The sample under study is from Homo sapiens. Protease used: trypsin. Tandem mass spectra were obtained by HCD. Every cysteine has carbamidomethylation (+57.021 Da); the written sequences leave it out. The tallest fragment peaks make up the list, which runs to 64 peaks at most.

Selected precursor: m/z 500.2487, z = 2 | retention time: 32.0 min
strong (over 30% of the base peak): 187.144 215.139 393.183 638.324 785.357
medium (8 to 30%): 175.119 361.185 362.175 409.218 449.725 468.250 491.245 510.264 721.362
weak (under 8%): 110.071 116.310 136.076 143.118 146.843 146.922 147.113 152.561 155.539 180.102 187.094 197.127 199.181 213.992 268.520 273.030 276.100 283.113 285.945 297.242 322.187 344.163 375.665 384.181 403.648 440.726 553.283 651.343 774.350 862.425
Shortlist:
  TLM(+15.99)QTSFR	99%
Calculated monoisotopic mass: 998.4855 Da; Explained intensity: 88%; From protein: Unhealthy ribosome biogenesis protein 2 homolog (URB2, Q14146); Observed mass: 998.483 Da; Residues the ladder does not order: none
Peaks accounted for: {"y1": 175.119, "y2": 322.187, "y3": 409.218, "y4": 510.264, "y5": 638.324, "y6": 785.357, "y6²⁺": 393.183, "y7²⁺": 449.725, "b2": 215.139, "b3": 362.175, "y6-CH4SO": 721.362, "y6-CH4SO²⁺": 361.185, "y6-H2O²⁺": 384.181, "b2-H2O": 197.127, "b3-H2O": 344.163, "a2": 187.144, "parent-CH4SO²⁺": 468.250, "parent-H2O²⁺": 491.245, "internal M(+15.99)Q": 276.100}